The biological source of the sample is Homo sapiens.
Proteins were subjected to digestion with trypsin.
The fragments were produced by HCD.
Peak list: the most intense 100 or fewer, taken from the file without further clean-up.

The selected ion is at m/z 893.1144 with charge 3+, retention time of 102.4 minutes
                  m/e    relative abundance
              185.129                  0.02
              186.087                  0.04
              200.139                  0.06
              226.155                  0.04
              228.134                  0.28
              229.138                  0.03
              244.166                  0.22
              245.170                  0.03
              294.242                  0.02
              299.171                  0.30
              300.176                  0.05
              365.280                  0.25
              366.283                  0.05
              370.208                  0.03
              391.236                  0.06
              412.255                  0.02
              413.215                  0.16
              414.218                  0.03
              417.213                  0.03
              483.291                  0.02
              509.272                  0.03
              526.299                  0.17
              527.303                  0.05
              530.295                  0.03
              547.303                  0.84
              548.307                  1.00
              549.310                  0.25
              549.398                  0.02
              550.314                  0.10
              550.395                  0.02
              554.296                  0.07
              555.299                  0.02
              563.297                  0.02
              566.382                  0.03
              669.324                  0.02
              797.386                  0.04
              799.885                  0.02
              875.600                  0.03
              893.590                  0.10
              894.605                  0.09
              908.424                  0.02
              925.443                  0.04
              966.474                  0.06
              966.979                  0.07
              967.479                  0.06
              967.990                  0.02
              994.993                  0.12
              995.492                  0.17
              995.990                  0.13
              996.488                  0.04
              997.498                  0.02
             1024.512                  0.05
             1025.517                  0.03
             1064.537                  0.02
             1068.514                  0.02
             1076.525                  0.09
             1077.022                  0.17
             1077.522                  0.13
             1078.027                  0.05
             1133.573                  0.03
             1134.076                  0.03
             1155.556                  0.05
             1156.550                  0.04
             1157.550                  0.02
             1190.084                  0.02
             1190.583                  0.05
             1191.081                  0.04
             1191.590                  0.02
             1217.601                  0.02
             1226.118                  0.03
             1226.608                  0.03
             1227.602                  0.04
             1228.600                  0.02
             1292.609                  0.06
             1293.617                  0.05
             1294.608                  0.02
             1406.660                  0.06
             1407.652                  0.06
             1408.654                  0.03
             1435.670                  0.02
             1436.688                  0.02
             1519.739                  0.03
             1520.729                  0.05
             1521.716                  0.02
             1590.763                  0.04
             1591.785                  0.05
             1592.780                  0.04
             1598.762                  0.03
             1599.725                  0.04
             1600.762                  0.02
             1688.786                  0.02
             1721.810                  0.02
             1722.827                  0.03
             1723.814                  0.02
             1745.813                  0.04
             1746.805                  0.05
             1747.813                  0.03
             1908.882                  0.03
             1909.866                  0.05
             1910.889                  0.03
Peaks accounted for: [(200.139, "a2"), (226.155, "y2-H2O"), (228.134, "b2"), (229.138, "b2 M+1"), (244.166, "y2"), (245.170, "y2 M+1"), (299.171, "b3"), (300.176, "b3 M+1"), (391.236, "y3"), (412.255, "int IANL"), (413.215, "b4"), (414.218, "b4 M+1"), (509.272, "b5-NH3"), (526.299, "b5"), (527.303, "b5 M+1"), (554.296, "y4"), (555.299, "y4 M+1"), (669.324, "y5"), (797.386, "y6"), (908.424, "y7-NH3"), (925.443, "y7"), (966.474, "y16++"), (966.979, "y16++ M+1"), (967.479, "y16++ M+2"), (967.990, "y16++ M+3"), (994.993, "y17++"), (995.492, "y17++ M+1"), (995.990, "y17++ M+2"), (996.488, "y17++ M+3"), (1024.512, "y8"), (1025.517, "y8 M+1"), (1076.525, "y18++"), (1077.022, "y18++ M+1"), (1077.522, "y18++ M+2"), (1078.027, "y18++ M+3"), (1155.556, "y9"), (1156.550, "y9 M+1"), (1157.550, "y9 M+2"), (1190.084, "y20++"), (1190.583, "y20++ M+1"), (1191.081, "y20++ M+2"), (1191.590, "y20++ M+3"), (1292.609, "y10"), (1293.617, "y10 M+1"), (1406.660, "y11"), (1407.652, "y11 M+1"), (1408.654, "y11 M+2"), (1519.739, "y12"), (1590.763, "y13"), (1721.810, "y14"), (1722.827, "y14 M+1")]
Candidate peptides:
1. [Carbamyl]-AIANLYGPLMALNHMVQQDYFPK, probability 99%
Calculated monoisotopic mass: 2676.3192 Da | Precursor mass error: +0.8 ppm | Matched intensity: 48% | Precursor neutral mass: 2676.321 Da | Order not shown by the fragments: A1-I2, P8-L9, P22-K23